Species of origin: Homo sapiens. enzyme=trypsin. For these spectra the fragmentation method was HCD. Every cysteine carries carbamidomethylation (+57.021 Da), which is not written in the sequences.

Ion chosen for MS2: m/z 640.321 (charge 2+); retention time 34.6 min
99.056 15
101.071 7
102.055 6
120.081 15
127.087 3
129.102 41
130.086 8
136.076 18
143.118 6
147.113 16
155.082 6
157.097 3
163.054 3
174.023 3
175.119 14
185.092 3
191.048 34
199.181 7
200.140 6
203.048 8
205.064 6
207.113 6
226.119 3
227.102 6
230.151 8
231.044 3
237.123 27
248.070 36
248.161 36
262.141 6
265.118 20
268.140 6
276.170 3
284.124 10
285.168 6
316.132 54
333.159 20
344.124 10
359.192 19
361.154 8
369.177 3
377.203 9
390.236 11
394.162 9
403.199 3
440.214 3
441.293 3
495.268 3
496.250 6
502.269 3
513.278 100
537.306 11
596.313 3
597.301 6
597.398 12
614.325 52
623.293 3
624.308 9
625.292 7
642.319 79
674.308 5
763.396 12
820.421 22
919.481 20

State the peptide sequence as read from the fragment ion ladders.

Precursor record: m/z 640.321 | charge 2+ | neutral mass 1278.627 Da.

y series | from C-terminus | start H2O + H+ (19.018):
y1 147.113: +128.095 = K
y2 262.141: +115.028 = D
y3 390.236: +128.095 = K
y4 537.306: +147.070 = F
y6 763.396: +226.090 = a mass that would fit E + P
y7 820.421: +57.025 = G
y8 919.481: +99.060 = V
How far from the last y ion to MH+? 360.15 = a stretch that the mass alone does not identify

b ladder from the N-terminus, baseline proton = 1.007:
b1 191.048: +190.041 = M(+15.99) with the terminal +43.01
b2 248.070: +57.022 = G
b3 361.154: +113.084 = L/I

Reading, N- to C-terminus: [Carbamyl]-M[Oxidation]GLVG[226.090 Da]FKDK (unresolved stretches are given as masses). L is written for L/I.

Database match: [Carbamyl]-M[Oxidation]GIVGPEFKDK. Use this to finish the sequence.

PE weighs 226.095, for the gap of 226.090.
The peptide's calculated mass is 1278.628 Da.

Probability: 0.99
Ion assignments: y1-H2O+ = 129.102, b2+ = 248.070, b1+ = 191.048, y7+ = 820.421, y8+ = 919.481, a3+ = 333.159, y1+ = 147.113, immonium F = 120.081, y6+ = 763.396, y3+ = 390.236, y4+ = 537.306, GPE internal = 284.124, y1-NH3+ = 130.086, b3+ = 361.154, immonium E = 102.055, y2+ = 262.141, a1+ = 163.054, PEFK internal = 502.269